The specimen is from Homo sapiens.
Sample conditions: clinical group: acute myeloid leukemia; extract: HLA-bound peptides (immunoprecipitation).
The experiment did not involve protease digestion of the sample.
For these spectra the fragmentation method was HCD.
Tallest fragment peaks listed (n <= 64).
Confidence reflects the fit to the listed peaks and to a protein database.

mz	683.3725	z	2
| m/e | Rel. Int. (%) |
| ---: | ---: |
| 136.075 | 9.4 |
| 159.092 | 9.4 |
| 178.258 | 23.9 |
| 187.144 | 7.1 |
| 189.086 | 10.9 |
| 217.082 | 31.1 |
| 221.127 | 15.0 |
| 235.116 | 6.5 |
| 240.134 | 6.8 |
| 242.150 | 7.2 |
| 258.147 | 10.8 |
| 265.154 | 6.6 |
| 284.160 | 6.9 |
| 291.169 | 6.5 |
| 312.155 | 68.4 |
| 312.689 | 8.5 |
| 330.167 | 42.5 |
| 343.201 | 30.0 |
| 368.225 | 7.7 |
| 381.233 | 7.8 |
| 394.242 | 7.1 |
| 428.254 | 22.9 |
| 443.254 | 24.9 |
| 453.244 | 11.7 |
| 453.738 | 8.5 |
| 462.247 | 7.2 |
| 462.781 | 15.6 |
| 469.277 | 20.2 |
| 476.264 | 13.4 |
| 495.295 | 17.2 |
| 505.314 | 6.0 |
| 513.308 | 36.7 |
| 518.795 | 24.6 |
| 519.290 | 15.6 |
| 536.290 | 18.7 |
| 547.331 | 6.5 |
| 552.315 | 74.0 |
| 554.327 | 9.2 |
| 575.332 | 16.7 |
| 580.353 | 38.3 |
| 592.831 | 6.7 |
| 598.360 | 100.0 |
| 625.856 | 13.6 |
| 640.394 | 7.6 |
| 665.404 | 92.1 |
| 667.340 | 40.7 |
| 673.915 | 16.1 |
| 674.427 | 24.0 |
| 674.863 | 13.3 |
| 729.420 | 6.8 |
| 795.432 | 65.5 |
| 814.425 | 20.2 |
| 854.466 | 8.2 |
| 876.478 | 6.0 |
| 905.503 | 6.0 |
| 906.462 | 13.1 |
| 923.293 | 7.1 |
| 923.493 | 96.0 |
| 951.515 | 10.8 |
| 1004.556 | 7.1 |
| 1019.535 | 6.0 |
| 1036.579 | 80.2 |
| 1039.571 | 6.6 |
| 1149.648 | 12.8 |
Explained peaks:
552.315: y_4
667.340: y_5
795.432: y_6
923.493: y_7
462.247: y_7²⁺
1036.579: y_8
518.795: y_8²⁺
1149.648: y_9
575.332: y_9²⁺
625.856: y_10²⁺
217.082: b_2
330.167: b_3
443.254: b_4
814.425: b_7
536.290: b_9²⁺
592.831: b_10²⁺
906.462: y_7-NH3
453.244: y_7-H2O²⁺
453.738: y_7-NH3²⁺
1019.535: y_8-NH3
312.155: b_3-H2O
189.086: a_2
674.863: p-NH3²⁺
242.150: int LQ
136.075: imm Y
Ranked matches: {"DTILQKDTRLY": "99%"}
Modified residues: none; Molecular formula: C60H100N16O20; Calculated monoisotopic mass: 1364.7300 Da; Share of listed intensity explained: 52%; Cleavages seen: 9 of 10; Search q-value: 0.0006; Precursor neutral mass: 1364.730 Da